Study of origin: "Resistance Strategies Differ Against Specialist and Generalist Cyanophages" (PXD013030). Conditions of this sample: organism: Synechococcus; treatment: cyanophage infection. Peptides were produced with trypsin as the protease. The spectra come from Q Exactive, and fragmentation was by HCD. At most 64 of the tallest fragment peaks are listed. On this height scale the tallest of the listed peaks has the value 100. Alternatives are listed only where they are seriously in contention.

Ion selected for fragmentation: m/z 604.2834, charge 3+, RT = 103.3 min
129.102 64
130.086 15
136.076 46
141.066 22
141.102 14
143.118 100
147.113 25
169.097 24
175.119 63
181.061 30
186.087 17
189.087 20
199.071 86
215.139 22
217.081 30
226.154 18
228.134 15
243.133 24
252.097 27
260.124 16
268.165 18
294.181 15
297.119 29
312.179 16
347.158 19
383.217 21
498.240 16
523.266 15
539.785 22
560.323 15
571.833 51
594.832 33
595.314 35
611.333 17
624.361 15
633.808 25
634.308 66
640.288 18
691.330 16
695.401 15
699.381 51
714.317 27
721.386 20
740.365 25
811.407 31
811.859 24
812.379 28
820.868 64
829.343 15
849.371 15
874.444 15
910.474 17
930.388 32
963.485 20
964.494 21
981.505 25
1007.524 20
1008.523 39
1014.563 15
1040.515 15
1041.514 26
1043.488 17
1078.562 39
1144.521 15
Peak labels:
* 175.119 = y1+
* 312.179 = y2+
* 383.217 = y3+
* 498.240 = y4+
* 714.317 = y6+
* 829.343 = y7+
* 930.388 = y8+
* 1144.521 = y10+
* 820.868 = y14++
* 268.165 = b2+
* 811.859 = y14-H2O++
* 964.494 = b8-H2O+
* 143.118 = a1+
Plausible peptides:
#1 [Carbamidomethyl]-IPFDHTLTDSEDAHR, probability 0.70